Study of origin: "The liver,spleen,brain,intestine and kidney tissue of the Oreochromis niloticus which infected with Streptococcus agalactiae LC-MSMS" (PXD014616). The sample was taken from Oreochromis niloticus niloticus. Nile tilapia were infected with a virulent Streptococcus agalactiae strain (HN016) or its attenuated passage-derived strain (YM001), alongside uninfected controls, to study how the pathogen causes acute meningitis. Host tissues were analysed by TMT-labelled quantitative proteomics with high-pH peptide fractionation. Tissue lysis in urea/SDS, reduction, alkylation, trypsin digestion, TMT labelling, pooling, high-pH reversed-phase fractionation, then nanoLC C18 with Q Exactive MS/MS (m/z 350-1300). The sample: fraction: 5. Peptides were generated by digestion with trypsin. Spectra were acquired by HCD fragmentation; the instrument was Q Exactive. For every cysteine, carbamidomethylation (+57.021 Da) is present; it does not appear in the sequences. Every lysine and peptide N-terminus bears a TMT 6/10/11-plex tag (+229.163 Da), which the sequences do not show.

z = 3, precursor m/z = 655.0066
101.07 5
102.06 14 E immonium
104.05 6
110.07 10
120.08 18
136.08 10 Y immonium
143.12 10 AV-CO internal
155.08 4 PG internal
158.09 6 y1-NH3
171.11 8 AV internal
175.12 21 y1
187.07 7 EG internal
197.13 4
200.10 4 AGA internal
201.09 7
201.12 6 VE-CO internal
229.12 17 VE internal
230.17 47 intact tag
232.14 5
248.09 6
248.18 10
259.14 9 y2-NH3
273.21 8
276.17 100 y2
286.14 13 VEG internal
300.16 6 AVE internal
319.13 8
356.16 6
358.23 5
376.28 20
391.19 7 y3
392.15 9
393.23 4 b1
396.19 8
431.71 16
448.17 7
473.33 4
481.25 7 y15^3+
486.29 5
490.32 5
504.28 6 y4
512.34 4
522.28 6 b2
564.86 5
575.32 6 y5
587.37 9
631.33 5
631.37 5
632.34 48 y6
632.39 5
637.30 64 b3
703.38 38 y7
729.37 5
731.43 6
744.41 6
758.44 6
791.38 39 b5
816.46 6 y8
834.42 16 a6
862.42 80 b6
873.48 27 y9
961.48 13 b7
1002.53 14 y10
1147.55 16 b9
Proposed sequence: YEDPGAVEGLAGALDTR
Confidence: 0.99
Modifications: only the fixed ones
Formula: C82[13C]4H136N21[15N]O30
Precursor mass error: +4.2 ppm
Share of listed intensity explained: 75%
Bond coverage: 15 of 16